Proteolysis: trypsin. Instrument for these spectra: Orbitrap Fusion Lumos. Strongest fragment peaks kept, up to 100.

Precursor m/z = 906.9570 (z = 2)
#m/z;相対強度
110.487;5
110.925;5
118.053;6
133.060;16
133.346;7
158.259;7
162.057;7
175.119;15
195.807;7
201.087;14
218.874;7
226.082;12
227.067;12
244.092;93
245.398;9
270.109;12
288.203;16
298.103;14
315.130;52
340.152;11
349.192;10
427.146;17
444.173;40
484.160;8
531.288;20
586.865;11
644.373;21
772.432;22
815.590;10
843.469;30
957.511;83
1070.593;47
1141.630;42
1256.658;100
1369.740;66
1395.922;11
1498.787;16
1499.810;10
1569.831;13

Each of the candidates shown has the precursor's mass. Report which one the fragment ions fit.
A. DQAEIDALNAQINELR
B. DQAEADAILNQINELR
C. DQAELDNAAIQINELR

A: DQAEIDALNAQINELR. Totals of matched b and y ions: 16 for A, 11 for B and 13 for C.

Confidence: 99%
Ions assigned: 175.119 is y1+ | 201.087 is internal AE | 226.082 is b2-H2O+ | 227.067 is b2-NH3+ | 244.092 is b2+ | 288.203 is y2+ | 298.103 is b3-NH3+ | 315.130 is b3+ | 427.146 is b4-NH3+ | 444.173 is b4+ | 531.288 is y4+ | 644.373 is y5+ | 772.432 is y6+ | 843.469 is y7+ | 957.511 is y8+ | 1070.593 is y9+ | 1141.630 is y10+ | 1256.658 is y11+ | 1369.740 is y12+ | 1498.787 is y13+ | 1569.831 is y14+